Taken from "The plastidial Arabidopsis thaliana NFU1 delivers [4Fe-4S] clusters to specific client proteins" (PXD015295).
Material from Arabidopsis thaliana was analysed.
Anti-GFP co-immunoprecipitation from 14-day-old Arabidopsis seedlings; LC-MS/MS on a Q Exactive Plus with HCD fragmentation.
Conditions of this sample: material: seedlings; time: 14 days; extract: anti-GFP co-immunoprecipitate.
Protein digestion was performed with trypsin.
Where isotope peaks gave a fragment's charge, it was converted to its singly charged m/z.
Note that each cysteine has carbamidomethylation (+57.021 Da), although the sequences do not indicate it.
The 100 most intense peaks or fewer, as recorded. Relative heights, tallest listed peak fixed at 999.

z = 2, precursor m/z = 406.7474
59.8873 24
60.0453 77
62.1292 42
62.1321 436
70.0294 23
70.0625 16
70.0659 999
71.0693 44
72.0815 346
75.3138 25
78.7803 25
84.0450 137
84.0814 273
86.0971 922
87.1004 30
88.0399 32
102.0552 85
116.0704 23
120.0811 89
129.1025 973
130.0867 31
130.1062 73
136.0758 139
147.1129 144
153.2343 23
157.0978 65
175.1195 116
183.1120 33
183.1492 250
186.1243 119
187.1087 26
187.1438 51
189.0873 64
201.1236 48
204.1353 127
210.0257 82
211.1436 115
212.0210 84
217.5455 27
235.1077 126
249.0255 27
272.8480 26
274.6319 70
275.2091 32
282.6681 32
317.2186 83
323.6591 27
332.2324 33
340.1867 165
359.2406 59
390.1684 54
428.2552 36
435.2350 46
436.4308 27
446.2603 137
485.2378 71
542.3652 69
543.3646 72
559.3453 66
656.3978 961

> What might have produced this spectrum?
{"GVPIEIGK": 0.95}

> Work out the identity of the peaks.
- 70.0659: P immonium
- 129.1025: a2
- 656.3978: y6
- 86.0971: L/I immonium
- 72.0815: V immonium
- 84.0814: K-17 immonium
- 183.1492: PI-28 internal
- 340.1867: PIE internal
- 147.1129: y1
- 446.2603: y4
- 84.0450: E-18 immonium
- 204.1353: y2
- 186.1243: y2-18
- 211.1436: PI internal
- 102.0552: E immonium
- 317.2186: y3
- 130.1062: a2 13C
- 559.3453: y5
- 157.0978: b2
- 71.0693: P immonium 13C
- 428.2552: y4-18
- 130.0867: y1-17
- 87.1004: L/I immonium 13C
- 187.1087: y2-17

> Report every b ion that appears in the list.
b2.

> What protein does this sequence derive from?
1-deoxy-D-xylulose-5-phosphate synthase, chloroplastic (DXS, Q38854), residues 572 to 579 (other genes whose proteins hold it: 2).